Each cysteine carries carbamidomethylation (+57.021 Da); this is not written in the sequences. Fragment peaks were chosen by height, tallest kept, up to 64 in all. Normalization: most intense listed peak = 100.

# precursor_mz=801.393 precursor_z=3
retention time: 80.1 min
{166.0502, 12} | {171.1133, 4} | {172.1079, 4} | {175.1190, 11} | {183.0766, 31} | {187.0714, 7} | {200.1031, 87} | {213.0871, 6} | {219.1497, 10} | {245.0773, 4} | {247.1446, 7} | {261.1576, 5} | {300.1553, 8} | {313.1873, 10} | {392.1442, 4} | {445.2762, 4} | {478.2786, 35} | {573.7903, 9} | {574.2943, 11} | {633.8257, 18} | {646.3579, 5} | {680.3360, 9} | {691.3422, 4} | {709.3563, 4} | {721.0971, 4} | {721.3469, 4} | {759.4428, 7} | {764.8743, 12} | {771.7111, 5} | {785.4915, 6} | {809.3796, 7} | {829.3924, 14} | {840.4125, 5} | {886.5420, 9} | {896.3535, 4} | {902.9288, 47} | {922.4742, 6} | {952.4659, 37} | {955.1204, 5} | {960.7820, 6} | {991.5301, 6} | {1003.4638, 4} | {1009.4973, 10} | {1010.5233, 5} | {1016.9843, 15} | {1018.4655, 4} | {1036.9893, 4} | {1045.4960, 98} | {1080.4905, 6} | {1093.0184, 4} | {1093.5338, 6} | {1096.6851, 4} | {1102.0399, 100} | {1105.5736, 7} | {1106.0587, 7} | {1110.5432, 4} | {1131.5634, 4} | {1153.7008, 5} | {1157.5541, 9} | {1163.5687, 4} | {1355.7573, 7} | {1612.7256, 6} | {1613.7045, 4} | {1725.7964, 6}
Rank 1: AQLGEVFEFDRTSLESDGVFR (99%)
Mods: none
Molecular formula: C106H160N28O36
Calculated mass: 2401.1550 Da
Explained intensity: 74%
Bonds covered: 15 of 20
Protein match: Photosystem II CP47 reaction center protein (psbB, D1J718)
Position in protein: 425-445
Protein's organism: Ectocarpus siliculosus
Measured neutral mass: 2401.157 Da
Stretches of unproven order: A1-Q2, S13-L14, S16-D17, G18-F20
Annotation:
y1	175.12
y4	478.28
y6	680.34
y7	809.38
y9	1009.50
y10	1110.54
y11(2+)	633.83
y12(2+)	691.34
y13(2+)	764.87
y14(2+)	829.39
y15(2+)	902.93
y16(2+)	952.47
y17(2+)	1016.98
y18(2+)	1045.50
y19(2+)	1102.04
b2	200.10
b3	313.19
y18-NH3(2+)	1036.99
y20-NH3(2+)	1157.55
b2-NH3	183.08
a2	172.11
internal LG	171.11
internal GE	187.07
internal VF-CO	219.15
internal VF	247.14
internal LGE	300.16
internal EFD	392.14

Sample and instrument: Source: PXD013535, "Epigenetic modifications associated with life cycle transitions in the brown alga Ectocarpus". Derived from Ectocarpus siliculosus. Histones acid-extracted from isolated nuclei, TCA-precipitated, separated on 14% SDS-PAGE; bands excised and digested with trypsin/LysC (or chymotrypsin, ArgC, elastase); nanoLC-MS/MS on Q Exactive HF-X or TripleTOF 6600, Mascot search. Recorded for this sample: strain: Ec32; material: histones from isolated nuclei; extract: acid-extracted histones, SDS-PAGE gel band, protease digest. Enzyme used for proteolysis: trypsin. Instrument: Q Exactive HF-X (fragmentation by HCD).